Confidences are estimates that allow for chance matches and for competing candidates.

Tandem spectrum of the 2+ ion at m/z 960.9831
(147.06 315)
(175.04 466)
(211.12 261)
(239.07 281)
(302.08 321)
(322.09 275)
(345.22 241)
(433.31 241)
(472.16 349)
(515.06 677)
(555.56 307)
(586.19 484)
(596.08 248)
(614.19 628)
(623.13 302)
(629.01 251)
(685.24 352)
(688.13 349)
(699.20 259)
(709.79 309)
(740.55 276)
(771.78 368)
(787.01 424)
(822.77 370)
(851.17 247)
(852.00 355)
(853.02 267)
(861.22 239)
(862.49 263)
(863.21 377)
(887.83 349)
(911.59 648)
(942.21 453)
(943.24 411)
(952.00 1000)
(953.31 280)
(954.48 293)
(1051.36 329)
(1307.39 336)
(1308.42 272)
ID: LYTHVANATYQANEVAR [0.99]
Modified residues: none | Molecular formula: C84H129N25O27 | Matched intensity: 44% | Bonds covered: 8 of 16 | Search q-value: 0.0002 | Measured neutral mass: 1919.952 Da
Peak assignments:
y1+ 175.04
y3+ 345.22
y7+ 787.01
y9+ 1051.36
y12+ 1307.39
y15++ 822.77
b4+ 515.06
b5+ 614.19
b6+ 685.24
b5-H2O+ 596.08
b9-H2O+ 953.31
b9-NH3+ 954.48
a5+ 586.19
p-H2O++ 952.00
y12+ 13C 1308.42

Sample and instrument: The study covers Drosophila melanogaster and Homo sapiens. Sample conditions: strain: S2. Proteolysis: trypsin. The spectra were recorded on Orbitrap Fusion. The fragment scans are low resolution (about ±0.5 m/z).